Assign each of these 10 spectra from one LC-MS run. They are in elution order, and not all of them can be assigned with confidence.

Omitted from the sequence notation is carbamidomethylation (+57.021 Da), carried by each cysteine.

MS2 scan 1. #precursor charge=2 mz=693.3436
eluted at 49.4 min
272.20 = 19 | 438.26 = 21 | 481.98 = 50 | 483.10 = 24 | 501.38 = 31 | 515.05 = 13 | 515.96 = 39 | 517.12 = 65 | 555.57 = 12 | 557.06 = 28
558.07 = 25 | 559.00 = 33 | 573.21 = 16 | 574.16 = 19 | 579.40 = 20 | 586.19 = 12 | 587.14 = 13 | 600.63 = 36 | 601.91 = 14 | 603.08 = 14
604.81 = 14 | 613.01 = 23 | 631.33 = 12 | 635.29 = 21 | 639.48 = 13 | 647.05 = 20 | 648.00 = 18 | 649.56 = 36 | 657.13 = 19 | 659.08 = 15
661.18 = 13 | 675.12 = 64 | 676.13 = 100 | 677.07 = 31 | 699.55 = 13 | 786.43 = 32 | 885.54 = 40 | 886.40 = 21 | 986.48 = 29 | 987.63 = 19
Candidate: [+27.9949]-AAECNIVVTQPR - 80%; or something unlisted - 20%
Annotation: a3 or y2 (272.20) | y4 (501.38) | b5 (574.16) | y6 (699.55) | b7 (786.43) | b8 (885.54) | b8 M+1 (886.40) | b9 (986.48) | b9 M+1 (987.63)

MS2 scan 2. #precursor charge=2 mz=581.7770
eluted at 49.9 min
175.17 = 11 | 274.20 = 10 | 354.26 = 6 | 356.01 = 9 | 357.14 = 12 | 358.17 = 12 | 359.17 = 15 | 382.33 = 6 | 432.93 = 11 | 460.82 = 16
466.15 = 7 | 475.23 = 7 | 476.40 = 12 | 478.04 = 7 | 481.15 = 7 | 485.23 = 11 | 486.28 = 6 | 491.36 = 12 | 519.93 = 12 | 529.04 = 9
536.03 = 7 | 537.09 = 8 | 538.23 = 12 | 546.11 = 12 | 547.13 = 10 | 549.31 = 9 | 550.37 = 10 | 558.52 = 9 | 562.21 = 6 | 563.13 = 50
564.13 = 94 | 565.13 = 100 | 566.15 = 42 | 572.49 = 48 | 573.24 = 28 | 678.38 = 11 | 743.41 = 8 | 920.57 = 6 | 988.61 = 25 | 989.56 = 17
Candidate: [+27.9949]-DVNQQEFVR - 80%; or something unlisted - 20%
Annotation: y1 (175.17) | y2 (274.20) | b3 (357.14) | y7²⁺ (460.82) | b4 (485.23) | y4 (550.37) | p-H2O²⁺ (572.49) | y5 (678.38) | y7 (920.57) | b8 (988.61) | b8 M+1 (989.56)

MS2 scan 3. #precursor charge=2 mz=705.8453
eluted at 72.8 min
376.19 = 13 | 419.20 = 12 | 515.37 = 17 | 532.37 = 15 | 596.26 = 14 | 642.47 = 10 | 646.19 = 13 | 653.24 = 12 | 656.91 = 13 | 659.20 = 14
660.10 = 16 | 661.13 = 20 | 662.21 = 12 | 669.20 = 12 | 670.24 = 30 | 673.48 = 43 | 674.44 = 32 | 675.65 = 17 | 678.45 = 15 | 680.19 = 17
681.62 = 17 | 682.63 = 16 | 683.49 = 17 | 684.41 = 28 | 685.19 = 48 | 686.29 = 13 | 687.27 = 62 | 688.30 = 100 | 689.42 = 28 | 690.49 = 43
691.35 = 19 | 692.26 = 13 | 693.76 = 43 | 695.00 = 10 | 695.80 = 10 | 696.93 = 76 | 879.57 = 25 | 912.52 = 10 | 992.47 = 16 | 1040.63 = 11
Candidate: no reliable match

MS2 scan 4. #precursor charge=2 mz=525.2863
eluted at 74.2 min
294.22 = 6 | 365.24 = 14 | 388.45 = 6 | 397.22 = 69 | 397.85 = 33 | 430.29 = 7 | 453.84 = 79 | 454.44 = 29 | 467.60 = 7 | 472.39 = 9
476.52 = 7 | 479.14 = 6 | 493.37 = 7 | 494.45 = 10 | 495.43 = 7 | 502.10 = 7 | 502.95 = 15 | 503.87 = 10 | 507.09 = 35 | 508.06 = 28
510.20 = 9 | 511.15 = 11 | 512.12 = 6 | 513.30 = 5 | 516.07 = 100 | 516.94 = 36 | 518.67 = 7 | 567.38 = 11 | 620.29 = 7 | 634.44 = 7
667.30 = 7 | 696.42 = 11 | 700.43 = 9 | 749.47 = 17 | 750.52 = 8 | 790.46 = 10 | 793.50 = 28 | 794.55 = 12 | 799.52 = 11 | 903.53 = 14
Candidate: [+27.9949]-DLPEHAVLK - 55%; or something unlisted - 45%
Annotation: y7²⁺ (397.22) | y4 (430.29) | y8²⁺ (453.84) | p-H2O²⁺ (516.07) | y5 (567.38) | b5 (620.29) | y6 (696.42) | b7 (790.46) | y7 (793.50) | y7 M+1 (794.55) | b8 (903.53)

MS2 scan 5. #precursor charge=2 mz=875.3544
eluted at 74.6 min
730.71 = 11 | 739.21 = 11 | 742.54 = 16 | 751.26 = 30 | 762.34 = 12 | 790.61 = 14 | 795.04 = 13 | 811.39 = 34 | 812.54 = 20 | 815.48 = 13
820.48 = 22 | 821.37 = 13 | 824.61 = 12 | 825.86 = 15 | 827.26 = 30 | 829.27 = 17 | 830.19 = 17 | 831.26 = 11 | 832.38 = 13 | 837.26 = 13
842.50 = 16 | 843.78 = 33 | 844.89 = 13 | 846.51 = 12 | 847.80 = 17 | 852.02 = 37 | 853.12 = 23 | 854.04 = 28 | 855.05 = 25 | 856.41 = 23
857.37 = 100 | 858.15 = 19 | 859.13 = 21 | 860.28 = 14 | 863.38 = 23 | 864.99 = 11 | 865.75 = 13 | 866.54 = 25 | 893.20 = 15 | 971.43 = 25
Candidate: TFQCELCSYT[+27.9949]CPR - 20%; or TFQCELCS[+27.9949]YTCPR - 20%; or something unlisted - 60%
Annotation, assuming the first: y11²⁺ (751.26) | y6 (811.39) | y6 M+1 (812.54) | p-H2O²⁺ (866.54) | y7 (971.43)

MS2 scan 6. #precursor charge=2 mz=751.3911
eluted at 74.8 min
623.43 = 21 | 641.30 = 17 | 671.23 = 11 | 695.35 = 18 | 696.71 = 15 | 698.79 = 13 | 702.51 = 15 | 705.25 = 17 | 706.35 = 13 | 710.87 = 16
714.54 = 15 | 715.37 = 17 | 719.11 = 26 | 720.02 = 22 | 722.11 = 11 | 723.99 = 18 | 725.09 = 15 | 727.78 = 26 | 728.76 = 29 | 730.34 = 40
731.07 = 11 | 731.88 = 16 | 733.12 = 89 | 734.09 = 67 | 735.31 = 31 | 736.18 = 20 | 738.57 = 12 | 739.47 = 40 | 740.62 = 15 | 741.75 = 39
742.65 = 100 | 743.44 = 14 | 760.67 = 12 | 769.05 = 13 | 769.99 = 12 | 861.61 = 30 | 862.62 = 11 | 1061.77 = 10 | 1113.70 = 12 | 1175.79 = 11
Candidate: [+27.9949]-NLANTVTEEILEK - 70%; or something unlisted - 30%
Annotation: b6-H2O (623.43) | b6 (641.30) | p-H2O²⁺ (742.65) | y6 (760.67) | y7 (861.61) | y7 M+1 (862.62) | y9 (1061.77) | b10 (1113.70) | y10 (1175.79)

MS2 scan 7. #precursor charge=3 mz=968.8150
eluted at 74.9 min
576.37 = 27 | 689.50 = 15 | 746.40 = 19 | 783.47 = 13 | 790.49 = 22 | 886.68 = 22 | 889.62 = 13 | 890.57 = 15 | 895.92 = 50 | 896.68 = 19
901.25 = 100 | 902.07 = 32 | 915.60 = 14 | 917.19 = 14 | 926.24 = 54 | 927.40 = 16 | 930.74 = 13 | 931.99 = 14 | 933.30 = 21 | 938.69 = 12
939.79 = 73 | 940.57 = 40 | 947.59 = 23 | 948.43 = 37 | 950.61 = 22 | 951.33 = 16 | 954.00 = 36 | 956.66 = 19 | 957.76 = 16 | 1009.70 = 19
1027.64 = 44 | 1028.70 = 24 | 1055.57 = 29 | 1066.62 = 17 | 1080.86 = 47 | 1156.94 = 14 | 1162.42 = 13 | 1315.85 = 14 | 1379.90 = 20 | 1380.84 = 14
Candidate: TTPPSVYPLAPGSAAQT[+27.9949]NSM[+15.9949]VTLGCLVK - 15%; or TTPPSVYPLAPGSAAQTNS[+27.9949]M[+15.9949]VTLGCLVK - 15%; or TTPPSVYPLAPGS[+27.9949]AAQTNSM[+15.9949]VTLGCLVK - 5%; or something unlisted - 65%
Annotation, assuming the first: y5 (576.37) | y6 (689.50) | b7 (746.40) | y14²⁺ (783.47) | y7 (790.49) | y8 (889.62) | b19-H2O²⁺ (926.24) | y18-H2O²⁺ (930.74) | y18²⁺ (939.79) | b9 (956.66) | b10 (1027.64) | b10 M+1 (1028.70) | b27²⁺ (1379.90)

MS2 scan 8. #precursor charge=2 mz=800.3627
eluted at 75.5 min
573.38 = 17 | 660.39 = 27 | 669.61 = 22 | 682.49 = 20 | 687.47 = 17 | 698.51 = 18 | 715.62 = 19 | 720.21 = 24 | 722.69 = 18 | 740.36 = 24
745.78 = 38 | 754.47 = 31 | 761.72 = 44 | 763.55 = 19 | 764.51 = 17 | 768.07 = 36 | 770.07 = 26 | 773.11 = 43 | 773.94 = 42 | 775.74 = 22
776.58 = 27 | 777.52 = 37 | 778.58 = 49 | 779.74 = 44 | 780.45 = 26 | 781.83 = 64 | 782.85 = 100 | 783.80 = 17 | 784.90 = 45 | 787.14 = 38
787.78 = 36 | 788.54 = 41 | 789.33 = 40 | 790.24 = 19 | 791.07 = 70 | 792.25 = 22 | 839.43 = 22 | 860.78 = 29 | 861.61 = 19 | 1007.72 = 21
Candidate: DCDMAFVTSGELVR - 60%; or something unlisted - 40%
Annotation: y5 (573.38) | y6 (660.39) | b6 (740.36) | y7 (761.72) | b7 (839.43) | y8 (860.78) | y8 M+1 (861.61) | y9 (1007.72)

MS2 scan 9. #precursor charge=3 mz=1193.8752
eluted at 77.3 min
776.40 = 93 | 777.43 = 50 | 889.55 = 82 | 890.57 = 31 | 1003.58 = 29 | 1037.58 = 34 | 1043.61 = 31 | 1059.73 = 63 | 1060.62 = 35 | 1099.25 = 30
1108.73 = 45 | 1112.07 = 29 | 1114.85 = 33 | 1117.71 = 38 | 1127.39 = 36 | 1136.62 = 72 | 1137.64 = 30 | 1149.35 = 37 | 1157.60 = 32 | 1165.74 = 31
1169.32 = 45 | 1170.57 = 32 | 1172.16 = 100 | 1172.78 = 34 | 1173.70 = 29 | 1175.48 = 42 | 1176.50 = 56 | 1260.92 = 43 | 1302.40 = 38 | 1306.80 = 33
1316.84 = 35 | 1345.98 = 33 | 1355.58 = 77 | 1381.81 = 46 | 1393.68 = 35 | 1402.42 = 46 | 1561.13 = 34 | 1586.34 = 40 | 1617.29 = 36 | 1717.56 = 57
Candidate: YTEEGKDVDVSVYDFEEEQ[+0.9840]QEGLLSEVNAEK - 50%; or YTEEGKDVDVSVYDFEEEQQ[+0.9840]EGLLSEVNAEK - 15%; or YTEEGKDVDVSVYDFEEEQQEGLLSEVNAEK as its M+1 isotope - 10%; or YTEEGKDVDVSVYDFEEEQQEGLLSEVN[+0.9840]AEK - 5%; or something unlisted - 20%
Annotation, assuming the first: y7 (776.40) | y7 M+1 (777.43) | y8 (889.55) | y8 M+1 (890.57) | b17²⁺ (1003.58) | b9 (1037.58) | y10 (1059.73) | y10 M+1 (1060.62) | b10 (1136.62) | b10 M+1 (1137.64) | y12 (1316.84) | b23²⁺ (1345.98) | b28²⁺ (1617.29) | b30²⁺ (1717.56)

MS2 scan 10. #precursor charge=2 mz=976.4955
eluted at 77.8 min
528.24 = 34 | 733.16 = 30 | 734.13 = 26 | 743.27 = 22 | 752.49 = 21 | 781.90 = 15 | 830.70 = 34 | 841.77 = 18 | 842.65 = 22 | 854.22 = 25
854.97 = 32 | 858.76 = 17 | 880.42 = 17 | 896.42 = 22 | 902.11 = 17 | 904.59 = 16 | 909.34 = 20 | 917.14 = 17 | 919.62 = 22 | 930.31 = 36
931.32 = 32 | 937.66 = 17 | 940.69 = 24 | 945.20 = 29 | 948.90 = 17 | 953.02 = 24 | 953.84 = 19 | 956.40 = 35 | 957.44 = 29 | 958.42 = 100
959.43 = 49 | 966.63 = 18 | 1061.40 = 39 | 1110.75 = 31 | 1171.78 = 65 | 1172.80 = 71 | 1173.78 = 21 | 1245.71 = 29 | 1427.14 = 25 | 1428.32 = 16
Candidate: no peptide assigned

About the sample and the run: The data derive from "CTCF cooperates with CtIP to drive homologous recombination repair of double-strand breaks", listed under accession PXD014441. Sample from Homo sapiens. The study asks how CTCF promotes homologous recombination repair of DNA double-strand breaks through DNA end resection. SFB-tagged CTCF was tandem affinity-purified from 293T cells with or without gamma-irradiation, and the co-purified interactome was identified by LC-MS/MS. Experimental condition: strain: HEK293T; material: cells; genotype: transient expression of SFB-tagged CTCF; treatment: untreated; dose: 0 Gy; extract: SFB tandem affinity pull-down (streptavidin, S-protein), in-gel trypsin digest. Digestion: trypsin. The mass spectrometer used was Orbitrap Fusion Lumos, with CID as the fragmentation method. Expect fragment mass errors of up to 0.5 m/z.